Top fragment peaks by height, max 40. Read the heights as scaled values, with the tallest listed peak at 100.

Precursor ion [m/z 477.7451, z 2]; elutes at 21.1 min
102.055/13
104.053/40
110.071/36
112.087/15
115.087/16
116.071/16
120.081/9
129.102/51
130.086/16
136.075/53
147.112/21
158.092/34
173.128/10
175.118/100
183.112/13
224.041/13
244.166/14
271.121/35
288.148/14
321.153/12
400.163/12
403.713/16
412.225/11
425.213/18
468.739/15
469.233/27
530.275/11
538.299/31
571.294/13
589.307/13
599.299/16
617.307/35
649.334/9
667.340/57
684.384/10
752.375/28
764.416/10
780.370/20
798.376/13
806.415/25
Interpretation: MRELSYR 99%
Modified residues: none
Molecular formula: C40H67N13O12S
Calculated mass: 953.4753 Da
Precursor mass error: +0.4 ppm
Intensity explained: 72%
Bonds covered: 6 of 6
Order taken from the database: none
Peak assignments:
102.055/13 "immonium E"
104.053/40 "immonium M"
110.071/36 "?"
112.087/15 "immonium R-NH3"
115.087/16 "?"
116.071/16 "?"
120.081/9 "?"
129.102/51 "?"
130.086/16 "?"
136.075/53 "immonium Y"
147.112/21 "?"
158.092/34 "y1-NH3"
173.128/10 "?"
175.118/100 "y1"
183.112/13 "?"
224.041/13 "?"
244.166/14 "?"
271.121/35 "b2-NH3"
288.148/14 "b2"
321.153/12 "y2-NH3"
400.163/12 "b3-NH3"
403.713/16 "y6-NH3++"
412.225/11 "y6++"
425.213/18 "y3"
468.739/15 "p-H2O++"
469.233/27 "p-NH3++"
530.275/11 "b4"
538.299/31 "y4"
571.294/13 "?"
589.307/13 "a5"
599.299/16 "b5-H2O"
617.307/35 "b5"
649.334/9 "y5-H2O"
667.340/57 "y5"
684.384/10 "?"
752.375/28 "a6"
764.416/10 "?"
780.370/20 "b6"
798.376/13 "?"
806.415/25 "y6-NH3"

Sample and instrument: The proteins underwent trypsin digestion. Instrument: Q Exactive HF.